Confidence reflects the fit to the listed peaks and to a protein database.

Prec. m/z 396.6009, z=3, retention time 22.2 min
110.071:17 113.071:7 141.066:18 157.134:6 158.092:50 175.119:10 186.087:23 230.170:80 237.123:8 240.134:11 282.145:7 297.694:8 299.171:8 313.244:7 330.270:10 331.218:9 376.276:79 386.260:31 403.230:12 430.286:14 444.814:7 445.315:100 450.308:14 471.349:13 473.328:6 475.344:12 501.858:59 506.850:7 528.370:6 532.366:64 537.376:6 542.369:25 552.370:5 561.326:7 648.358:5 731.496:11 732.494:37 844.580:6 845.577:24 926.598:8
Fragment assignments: y1+ (376.276); y2+ (475.344); y3+ (532.366); y4++ (445.315); y5++ (501.858); y6++ (537.376); b2+ (186.087); b3+ (299.171); b3-NH3+ (282.145); a2+ (158.092); internal LK(tmt) (471.349); internal LK(tmt)G (528.370); intact tag (230.170)
Interpretation: NALK(tmt)GVK(tmt) (confidence 99%)
Elemental formula: C48[13C]8H100N12[15N]2O13
Theoretical neutral mass: 1186.7803 Da
Precursor mass error: +0.4 ppm
Matched intensity: 61%
Backbone bonds with an ion: 6 of 6
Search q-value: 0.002
Source protein: Clusterin (CLU, A0ABI7ZKA1)
Residues: 58-64
Organism: Felis catus
Neutral mass: 1186.781 Da

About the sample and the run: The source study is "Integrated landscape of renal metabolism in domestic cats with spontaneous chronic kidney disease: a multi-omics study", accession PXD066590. The analysed material came from Felis catus. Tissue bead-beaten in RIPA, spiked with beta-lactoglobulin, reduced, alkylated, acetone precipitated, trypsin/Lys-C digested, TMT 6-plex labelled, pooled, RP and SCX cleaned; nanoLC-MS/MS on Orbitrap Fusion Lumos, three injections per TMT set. Sample conditions: material: kidney medulla. Cleaved with trypsin. The instrument used was Orbitrap Fusion Lumos.